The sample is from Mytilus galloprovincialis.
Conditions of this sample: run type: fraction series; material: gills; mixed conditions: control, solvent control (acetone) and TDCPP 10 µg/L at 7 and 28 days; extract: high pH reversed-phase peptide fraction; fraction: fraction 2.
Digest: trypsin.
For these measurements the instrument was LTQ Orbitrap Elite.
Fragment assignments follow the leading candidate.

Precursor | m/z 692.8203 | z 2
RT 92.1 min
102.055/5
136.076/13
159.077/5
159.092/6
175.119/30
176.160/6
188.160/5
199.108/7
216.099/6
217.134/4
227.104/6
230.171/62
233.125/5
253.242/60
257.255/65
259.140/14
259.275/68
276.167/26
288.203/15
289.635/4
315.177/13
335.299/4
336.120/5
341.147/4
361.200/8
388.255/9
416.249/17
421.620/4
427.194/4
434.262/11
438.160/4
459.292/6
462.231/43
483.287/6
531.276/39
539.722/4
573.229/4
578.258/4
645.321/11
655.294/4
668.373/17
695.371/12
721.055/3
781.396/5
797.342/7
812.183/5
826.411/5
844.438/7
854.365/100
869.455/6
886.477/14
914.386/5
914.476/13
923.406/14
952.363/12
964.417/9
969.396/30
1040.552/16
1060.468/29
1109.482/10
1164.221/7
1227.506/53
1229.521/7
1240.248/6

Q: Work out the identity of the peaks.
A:
175.12,y1
276.17,y2
462.23,y4
797.34,y7
854.37,y8
969.40,y9
416.25,b1
531.28,b2
645.32,b4
923.41,b6
1109.48,b8
259.14,y2-NH3
952.36,y9-NH3
388.26,a1
336.12,internal GYD
102.06,Imm-E
136.08,Imm-Y
159.09,Imm-W
230.17,cleaved tag

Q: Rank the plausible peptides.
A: (tmt)-WN(deam)GGYDGETR
Confidence in the match: 99%
Runners-up: none in contention

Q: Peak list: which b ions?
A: b1, b2, b4, b6 and b8.

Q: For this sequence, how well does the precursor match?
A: The theoretical value, m/z 692.8202, yields a relative error of +0.2 ppm.

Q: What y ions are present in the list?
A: y1, y2, y4, y7, y8 and y9.

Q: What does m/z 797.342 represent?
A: Peak at m/z 797.342, assigned y7: the last 7 residues (GYDGETR), charge 1+.